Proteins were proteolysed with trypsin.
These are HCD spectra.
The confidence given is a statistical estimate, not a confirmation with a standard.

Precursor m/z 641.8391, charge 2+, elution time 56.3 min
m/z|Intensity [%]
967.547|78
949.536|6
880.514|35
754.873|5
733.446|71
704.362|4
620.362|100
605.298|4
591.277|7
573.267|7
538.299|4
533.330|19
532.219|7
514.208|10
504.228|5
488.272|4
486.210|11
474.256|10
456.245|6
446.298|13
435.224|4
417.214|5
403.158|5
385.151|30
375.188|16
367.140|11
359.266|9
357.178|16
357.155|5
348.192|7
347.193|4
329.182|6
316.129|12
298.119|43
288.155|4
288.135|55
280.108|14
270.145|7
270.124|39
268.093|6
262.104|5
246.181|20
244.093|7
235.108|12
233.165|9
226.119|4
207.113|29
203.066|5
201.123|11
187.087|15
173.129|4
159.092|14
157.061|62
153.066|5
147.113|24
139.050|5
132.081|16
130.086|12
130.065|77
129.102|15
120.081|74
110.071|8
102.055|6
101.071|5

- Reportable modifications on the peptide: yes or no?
  None.

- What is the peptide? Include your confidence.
  EWSFISSSLVK
ID confidence: 99%

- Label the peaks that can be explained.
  [(147.113, "y(1)"), (246.181, "y(2)"), (359.266, "y(3)"), (446.298, "y(4)"), (533.330, "y(5)"), (620.362, "y(6)"), (733.446, "y(7)"), (880.514, "y(8)"), (967.547, "y(9)"), (316.129, "b(2)"), (403.158, "b(3)"), (129.102, "y(1)-H2O"), (130.086, "y(1)-NH3"), (949.536, "y(9)-H2O"), (298.119, "b(2)-H2O"), (385.151, "b(3)-H2O"), (532.219, "b(4)-H2O"), (102.055, "a(1)"), (288.135, "a(2)"), (173.129, "IS-CO internal"), (201.123, "IS internal"), (207.113, "SF-CO internal"), (235.108, "SF internal"), (244.093, "SSS-H2O internal"), (262.104, "SSS internal"), (270.145, "ISS-H2O internal"), (288.155, "ISS internal"), (348.192, "SFI internal"), (375.188, "ISSS internal"), (435.224, "SFIS internal"), (120.081, "imm F"), (159.092, "imm W")]

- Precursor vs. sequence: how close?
  Against the calculated m/z of 641.8375, the error is +2.4 ppm.